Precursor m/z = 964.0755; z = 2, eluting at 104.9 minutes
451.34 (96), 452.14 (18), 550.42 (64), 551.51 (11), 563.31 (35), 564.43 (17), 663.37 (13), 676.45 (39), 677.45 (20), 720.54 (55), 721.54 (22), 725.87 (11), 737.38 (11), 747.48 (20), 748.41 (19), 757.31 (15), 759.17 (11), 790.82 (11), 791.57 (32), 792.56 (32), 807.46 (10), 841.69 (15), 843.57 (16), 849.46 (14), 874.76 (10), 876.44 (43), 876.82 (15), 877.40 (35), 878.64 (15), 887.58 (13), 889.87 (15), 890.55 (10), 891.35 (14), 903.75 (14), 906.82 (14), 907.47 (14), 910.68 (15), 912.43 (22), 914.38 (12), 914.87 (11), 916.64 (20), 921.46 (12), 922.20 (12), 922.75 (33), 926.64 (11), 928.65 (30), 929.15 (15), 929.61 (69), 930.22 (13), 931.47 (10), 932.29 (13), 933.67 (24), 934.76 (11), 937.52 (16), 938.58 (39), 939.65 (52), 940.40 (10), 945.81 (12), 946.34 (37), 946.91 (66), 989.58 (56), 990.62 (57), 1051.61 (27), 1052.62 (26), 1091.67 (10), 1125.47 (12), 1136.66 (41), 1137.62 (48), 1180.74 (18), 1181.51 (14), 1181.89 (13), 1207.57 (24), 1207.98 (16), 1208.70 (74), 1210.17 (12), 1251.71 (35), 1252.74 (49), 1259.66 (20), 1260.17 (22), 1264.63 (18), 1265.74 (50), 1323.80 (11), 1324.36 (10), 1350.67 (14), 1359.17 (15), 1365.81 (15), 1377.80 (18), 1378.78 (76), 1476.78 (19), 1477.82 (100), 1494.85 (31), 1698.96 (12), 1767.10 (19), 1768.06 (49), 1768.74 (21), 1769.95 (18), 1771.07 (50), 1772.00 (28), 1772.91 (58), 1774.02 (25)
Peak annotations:
y1	451.34
y2	550.42
y3	663.37
y4	720.54
y5	791.57
y6	938.58
y7	1051.61
y8	1180.74
y9	1251.71
b2	563.31
b3	676.45
b4	747.48
b5	876.44
b6	989.58
b7	1136.66
b8	1207.57
b9	1264.63
b10	1377.80
b11	1476.78
y1 M+1	452.14
y2 M+1	551.51
b2 M+1	564.43
b3 M+1	677.45
y4 M+1	721.54
Possible sequences: {"(tmtpro)-EEIAEIFAGIVK(tmtpro)": "confident"}
PTMs: a TMTpro tag on the N-terminus and a TMTpro tag on K12
Elemental formula: C77[13C]14H149N15[15N]4O25
Calculated monoisotopic mass: 1926.1323 Da
Intensity explained: 30%
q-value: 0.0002

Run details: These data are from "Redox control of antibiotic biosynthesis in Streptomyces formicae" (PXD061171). The sample comes from Streptomyces formicae. Sample details: material: whole-cell biomass; medium: SFM agar; time: 5 days growth. enzyme=trypsin. MS/MS on Orbitrap Eclipse, fragmentation by CID. Low-resolution MS/MS; allow 0.5 m/z on fragment masses.